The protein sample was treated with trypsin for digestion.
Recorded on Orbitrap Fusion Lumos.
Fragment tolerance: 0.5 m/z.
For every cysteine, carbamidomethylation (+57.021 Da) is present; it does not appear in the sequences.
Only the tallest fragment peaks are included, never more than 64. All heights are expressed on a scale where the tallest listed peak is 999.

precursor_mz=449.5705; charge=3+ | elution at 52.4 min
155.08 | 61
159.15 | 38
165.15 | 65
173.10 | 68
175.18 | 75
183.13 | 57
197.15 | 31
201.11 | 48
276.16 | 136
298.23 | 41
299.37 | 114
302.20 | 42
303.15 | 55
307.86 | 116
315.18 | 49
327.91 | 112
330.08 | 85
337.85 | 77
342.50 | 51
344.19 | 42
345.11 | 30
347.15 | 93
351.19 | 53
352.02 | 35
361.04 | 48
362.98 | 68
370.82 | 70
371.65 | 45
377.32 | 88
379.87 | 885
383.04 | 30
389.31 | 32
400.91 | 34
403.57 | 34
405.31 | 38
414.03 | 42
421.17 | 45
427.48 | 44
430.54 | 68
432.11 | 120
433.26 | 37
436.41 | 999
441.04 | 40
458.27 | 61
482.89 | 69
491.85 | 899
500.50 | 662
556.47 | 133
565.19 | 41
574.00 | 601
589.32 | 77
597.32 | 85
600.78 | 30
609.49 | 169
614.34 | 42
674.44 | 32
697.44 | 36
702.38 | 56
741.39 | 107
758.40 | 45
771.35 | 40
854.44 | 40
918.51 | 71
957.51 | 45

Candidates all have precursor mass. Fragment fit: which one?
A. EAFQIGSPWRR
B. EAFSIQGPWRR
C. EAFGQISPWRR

It's A: EAFQIGSPWRR. Totals of matched b and y ions: 12 for A, 7 for B and 9 for C.

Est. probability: 0.99
Interpreted peaks:
159.15  immonium W
173.10  a2
175.18  y1
201.11  b2
307.86  y4 2+
330.08  b3-H2O
351.19  y5 2+
379.87  y6 2+
436.41  y7 2+
500.50  y8 2+
574.00  y9 2+
589.32  b5
597.32  y4-NH3
609.49  y10 2+
614.34  y4
741.39  y6-NH3
758.40  y6